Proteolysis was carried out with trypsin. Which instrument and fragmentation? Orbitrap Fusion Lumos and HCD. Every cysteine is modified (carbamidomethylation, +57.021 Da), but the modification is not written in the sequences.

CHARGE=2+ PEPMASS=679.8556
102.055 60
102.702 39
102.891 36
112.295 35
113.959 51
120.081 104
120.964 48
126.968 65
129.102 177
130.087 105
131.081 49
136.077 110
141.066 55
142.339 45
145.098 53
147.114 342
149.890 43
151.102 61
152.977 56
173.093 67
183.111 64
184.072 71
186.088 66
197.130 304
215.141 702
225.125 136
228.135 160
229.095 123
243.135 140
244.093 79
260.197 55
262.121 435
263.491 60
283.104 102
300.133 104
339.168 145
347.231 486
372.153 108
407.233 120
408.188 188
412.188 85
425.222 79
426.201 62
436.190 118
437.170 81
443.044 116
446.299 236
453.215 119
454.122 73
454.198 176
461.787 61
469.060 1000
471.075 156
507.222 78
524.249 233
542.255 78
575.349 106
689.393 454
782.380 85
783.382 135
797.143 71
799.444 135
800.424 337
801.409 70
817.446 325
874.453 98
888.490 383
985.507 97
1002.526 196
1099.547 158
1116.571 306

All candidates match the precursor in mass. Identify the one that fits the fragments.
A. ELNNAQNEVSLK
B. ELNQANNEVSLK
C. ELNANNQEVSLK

A
A count of matched b and y ions gives 12 for A, 10 for B and 10 for C.

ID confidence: firm
Peak labels: 102.055 a1; 129.102 y1-H2O; 130.087 y1-NH3; 147.114 y1; 186.088 internal NA; 215.141 a2; 225.125 b2-H2O; 228.135 internal LN; 229.095 internal NN; 243.135 b2; 244.093 internal NE; 260.197 y2; 300.133 internal NNA; 339.168 b3-H2O; 347.231 y3; 372.153 internal QNE; 446.299 y4; 453.215 b4-H2O; 454.198 b4-NH3; 524.249 b5-H2O; 542.255 b5; 575.349 y5; 689.393 y6; 799.444 y7-H2O; 800.424 y7-NH3; 817.446 y7; 888.490 y8; 985.507 y9-NH3; 1002.526 y9; 1099.547 y10-NH3; 1116.571 y10